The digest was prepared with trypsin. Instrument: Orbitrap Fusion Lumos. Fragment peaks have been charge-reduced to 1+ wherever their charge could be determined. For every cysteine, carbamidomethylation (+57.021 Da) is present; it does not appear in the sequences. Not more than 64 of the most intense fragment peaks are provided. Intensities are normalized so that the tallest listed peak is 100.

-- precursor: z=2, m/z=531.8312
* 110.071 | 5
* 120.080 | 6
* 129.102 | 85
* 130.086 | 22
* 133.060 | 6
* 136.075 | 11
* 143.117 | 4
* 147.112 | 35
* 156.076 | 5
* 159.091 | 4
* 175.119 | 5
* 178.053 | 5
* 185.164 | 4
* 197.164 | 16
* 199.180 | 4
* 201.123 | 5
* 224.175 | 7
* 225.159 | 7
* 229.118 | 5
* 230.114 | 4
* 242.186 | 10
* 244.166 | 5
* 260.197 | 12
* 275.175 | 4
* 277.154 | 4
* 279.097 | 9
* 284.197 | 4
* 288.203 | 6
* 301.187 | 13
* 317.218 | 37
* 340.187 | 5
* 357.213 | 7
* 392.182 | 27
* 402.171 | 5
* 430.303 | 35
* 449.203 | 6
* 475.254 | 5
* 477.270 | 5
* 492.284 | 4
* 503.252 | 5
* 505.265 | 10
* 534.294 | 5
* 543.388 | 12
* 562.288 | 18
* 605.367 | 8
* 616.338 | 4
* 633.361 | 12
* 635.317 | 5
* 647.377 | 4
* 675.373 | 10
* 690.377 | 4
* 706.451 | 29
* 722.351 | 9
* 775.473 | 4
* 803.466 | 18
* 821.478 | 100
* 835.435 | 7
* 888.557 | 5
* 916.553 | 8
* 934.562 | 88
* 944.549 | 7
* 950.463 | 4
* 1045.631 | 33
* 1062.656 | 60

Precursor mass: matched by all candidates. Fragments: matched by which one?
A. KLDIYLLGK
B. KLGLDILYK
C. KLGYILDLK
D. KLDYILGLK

It is D, KLDYILGLK. Counting the matched b and y ions gives 10 for A, 5 for B, 7 for C and 13 for D.

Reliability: near certain
Identified fragments: 147.112 [y1], 260.197 [y2], 317.218 [y3], 430.303 [y4], 543.388 [y5], 706.451 [y6], 821.478 [y7], 934.562 [y8], 242.186 [b2], 357.213 [b3], 633.361 [b5], 803.466 [b7], 916.553 [b8], 129.102 [y1-18], 130.086 [y1-17], 224.175 [b2-18], 225.159 [b2-17], 340.187 [b3-17], 503.252 [b4-17], 616.338 [b5-17], 605.367 [a5], 775.473 [a7], 888.557 [a8], 1062.656 [p], 201.123 [internal LD-28], 229.118 [internal LD], 277.154 [internal YI], 279.097 [internal DY], 284.197 [internal ILG], 392.182 [internal LDY], 505.265 [internal LDYI], 136.075 [Imm-Y]